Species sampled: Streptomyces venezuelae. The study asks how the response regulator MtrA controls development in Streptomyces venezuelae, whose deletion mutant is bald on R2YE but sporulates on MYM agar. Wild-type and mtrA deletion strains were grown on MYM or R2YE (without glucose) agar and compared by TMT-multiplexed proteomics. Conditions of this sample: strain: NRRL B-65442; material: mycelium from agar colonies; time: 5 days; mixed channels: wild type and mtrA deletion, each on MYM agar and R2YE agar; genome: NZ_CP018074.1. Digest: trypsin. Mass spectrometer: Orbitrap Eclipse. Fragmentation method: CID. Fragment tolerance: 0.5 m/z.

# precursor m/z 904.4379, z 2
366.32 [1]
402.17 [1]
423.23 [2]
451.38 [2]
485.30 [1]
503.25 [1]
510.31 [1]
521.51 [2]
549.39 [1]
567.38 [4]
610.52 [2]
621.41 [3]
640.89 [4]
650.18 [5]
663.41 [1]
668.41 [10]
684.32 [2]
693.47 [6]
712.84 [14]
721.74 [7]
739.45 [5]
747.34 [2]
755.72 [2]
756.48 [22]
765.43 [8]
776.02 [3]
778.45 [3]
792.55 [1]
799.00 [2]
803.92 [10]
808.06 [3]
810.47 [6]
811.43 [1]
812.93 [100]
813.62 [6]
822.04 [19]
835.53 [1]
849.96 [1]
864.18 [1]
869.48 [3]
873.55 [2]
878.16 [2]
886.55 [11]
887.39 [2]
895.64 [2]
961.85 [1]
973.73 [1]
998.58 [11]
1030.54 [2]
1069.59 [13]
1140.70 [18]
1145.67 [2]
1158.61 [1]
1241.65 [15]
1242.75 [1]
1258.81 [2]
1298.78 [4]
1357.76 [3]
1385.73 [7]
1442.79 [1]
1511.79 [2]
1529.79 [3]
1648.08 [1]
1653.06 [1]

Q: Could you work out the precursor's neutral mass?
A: 1806.861 Da = 2 × (m/z − 1.00728).

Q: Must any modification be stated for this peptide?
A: Yes, list a TMTpro tag on the N-terminus.

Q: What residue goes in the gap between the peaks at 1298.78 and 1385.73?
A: The spacing of 86.95 matches serine (S), whose residue mass is 87.03.

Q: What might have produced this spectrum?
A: [TMTpro]-SEEQGYAATGSGSIF (firm, 99%)

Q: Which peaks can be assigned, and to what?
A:
* 1140.70 = b8
* 1241.65 = b9
* 1069.59 = b7
* 998.58 = b6
* 668.41 = y7
* 1385.73 = b11
* 810.47 = y9
* 739.45 = y8
* 567.38 = y6
* 1298.78 = b10
* 778.45 = b4
* 1357.76 = a11
* 1529.79 = b13
* 1511.79 = b13-H2O
* 895.64 = p-H2O++
* 835.53 = b5
* 811.43 = y9 isotope
* 1442.79 = b12
* 510.31 = y5
* 366.32 = y3
* 1242.75 = b9 isotope

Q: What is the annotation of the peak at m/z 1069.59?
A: The signal at m/z 1069.59 corresponds to b7, namely the first 7 residues (SEEQGYA), charge 1+.

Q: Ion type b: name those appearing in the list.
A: b4, b5, b6, b7, b8, b9, b10, b11, b12 and b13.